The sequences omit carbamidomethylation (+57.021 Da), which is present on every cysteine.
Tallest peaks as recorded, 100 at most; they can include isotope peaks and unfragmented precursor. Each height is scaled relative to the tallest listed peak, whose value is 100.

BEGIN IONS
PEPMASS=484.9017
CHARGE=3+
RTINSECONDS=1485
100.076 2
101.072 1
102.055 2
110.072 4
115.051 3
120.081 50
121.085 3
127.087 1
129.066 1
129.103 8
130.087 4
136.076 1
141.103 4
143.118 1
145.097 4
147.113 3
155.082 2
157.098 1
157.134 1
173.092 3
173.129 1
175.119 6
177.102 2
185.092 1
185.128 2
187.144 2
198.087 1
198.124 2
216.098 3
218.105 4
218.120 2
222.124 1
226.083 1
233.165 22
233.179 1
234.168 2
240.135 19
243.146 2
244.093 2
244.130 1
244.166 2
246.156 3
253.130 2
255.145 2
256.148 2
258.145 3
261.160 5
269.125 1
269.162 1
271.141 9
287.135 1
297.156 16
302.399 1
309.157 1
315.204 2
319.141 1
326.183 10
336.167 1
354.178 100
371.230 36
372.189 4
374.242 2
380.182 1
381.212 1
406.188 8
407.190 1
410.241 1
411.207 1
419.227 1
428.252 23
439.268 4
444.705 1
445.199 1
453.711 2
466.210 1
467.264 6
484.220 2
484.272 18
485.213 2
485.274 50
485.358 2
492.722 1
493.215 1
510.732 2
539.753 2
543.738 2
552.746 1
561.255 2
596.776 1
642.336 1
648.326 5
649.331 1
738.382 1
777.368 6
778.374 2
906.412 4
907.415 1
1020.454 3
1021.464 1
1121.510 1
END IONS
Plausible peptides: {"FLATNEEK[GG]CAR": "secure"}
Modifications: a diglycine remnant of ubiquitin on K8; Formula: C60H97N19O21S; Mass error: +0.4 ppm; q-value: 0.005; Protein's organism: Homo sapiens; Neutral mass: 1451.683 Da; Residues whose order the peaks leave open: F1-L2
Peak assignments: 102.055 imm(E), 120.081 imm(F), 121.085 imm(F) isotope, 175.119 y1, 233.165 a2, 234.168 a2 isotope, 246.156 y2, 261.160 b2, 269.125 int(ATN-H2O), 287.135 int(ATN), 380.182 y5-H2O++, 406.188 y3, 407.190 y3 isotope, 444.705 y6-H2O++, 445.199 y6-NH3++, 453.711 y6++, 510.732 y7++, 552.746 y8-NH3++, 561.255 y8++, 596.776 y9++, 648.326 y4, 649.331 y4 isotope, 777.368 y5, 778.374 y5 isotope, 906.412 y6, 907.415 y6 isotope, 1020.454 y7, 1021.464 y7 isotope, 1121.510 y8

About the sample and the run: Sample species: Homo sapiens. Conditions of this sample: strain: U2OS; material: cells; treatment: MG132 (proteasome inhibitor); dose: 10 µM; time: 4 h; medium: DMEM with 10% fetal bovine serum; extract: diGly (K-ε-GG) antibody enrichment; fraction: pool P1. enzyme=trypsin. The peptide ions were fragmented by HCD; the mass spectrometer was Q Exactive.